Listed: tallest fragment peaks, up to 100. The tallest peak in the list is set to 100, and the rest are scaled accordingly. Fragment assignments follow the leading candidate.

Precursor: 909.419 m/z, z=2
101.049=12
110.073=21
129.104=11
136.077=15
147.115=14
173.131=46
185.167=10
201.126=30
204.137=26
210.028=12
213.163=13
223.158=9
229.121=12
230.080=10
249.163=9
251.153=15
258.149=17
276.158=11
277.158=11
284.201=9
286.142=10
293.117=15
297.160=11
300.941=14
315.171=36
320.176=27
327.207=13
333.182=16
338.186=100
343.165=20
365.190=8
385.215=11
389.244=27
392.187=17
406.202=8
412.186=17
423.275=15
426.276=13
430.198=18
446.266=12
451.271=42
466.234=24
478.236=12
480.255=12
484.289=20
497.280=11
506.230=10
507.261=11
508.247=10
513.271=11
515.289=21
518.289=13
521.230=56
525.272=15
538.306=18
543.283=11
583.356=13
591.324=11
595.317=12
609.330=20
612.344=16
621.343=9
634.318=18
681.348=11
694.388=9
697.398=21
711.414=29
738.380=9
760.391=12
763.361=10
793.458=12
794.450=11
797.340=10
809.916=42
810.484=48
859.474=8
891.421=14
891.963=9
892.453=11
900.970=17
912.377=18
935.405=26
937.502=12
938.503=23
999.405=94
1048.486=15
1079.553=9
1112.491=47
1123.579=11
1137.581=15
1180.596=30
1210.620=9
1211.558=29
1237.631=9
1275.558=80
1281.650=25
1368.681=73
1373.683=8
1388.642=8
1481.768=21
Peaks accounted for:
147.12 → y1 +K
365.19 → y3 +M(+15.99)A
466.23 → y4 +T
797.34 → y7 +DTD
912.38 → y8 +D
999.41 → y9 +S
1112.49 → y10 +I
1275.56 → y11 +Y
1388.64 → y12 +I
201.13 → b2 +SL
258.15 → b3 +G
430.20 → b5 +N(+0.98)G
543.28 → b6 +I
129.10 → y1-H2O
935.41 → y9-CH4SO
1048.49 → y10-CH4SO
1211.56 → y11-CH4SO
412.19 → b5-H2O
525.27 → b6-H2O
173.13 → a2
515.29 → a6
230.08 → internal-GN(+0.98)G
286.14 → internal-LGN(+0.98)
343.17 → internal-LGN(+0.98)G
136.08 → Imm-Y
Proposed peptide: SLGN(+0.98)GIYISDDTDTM(+15.99)AK
Assignment confidence: confident, 98%
Runners-up: none in contention
Formula: C75H120N18O32S | Calculated mass: 1816.8037 Da | Cleavages seen: 11 of 16 | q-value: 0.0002 | Stretches of unproven order: S1-L2, N4-G5, D11-D13, M15-A16

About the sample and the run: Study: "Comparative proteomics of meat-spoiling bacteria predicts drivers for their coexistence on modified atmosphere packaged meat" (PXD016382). Sample details: material: bacterial cells; medium: meat simulation medium; time: exponential growth phase. Proteolytic enzyme: trypsin. Fragmentation by HCD; spectra measured on Q Exactive HF-X.